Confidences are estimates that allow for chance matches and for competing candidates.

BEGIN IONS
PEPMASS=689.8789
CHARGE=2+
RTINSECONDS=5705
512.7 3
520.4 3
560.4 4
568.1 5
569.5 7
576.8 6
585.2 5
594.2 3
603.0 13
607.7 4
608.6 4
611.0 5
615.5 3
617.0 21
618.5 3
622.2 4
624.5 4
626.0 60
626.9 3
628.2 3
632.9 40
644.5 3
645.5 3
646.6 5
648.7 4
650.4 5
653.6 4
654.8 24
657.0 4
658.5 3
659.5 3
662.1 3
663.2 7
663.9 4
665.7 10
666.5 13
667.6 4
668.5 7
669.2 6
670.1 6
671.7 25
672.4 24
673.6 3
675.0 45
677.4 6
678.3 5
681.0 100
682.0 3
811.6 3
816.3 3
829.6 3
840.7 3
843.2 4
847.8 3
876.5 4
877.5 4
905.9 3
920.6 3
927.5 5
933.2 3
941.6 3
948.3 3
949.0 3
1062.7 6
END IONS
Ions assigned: y5 = 611.0, y11(2+) = 632.9, b5 = 568.1, b6-H2O = 663.2, precursor-H2O(2+) = 681.0
ID: IILDLISESPIK and a calcium ion in place of two protons (+37.947 Da), position not fixed by the fragments
Confidence: fairly high

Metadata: Sample: Rattus norvegicus. The sample: strain: A10 (ATCC CRL-1476); material: aortic vascular smooth muscle cells; medium: high glucose DMEM with 10% fetal bovine serum; treatment: anti-beta-catenin antibody pull-down; extract: immunoprecipitate eluate. The enzyme used for digestion was trypsin. Spectra from LTQ Orbitrap Elite, fragmentation method CID. Fragment tolerance: 0.5 m/z.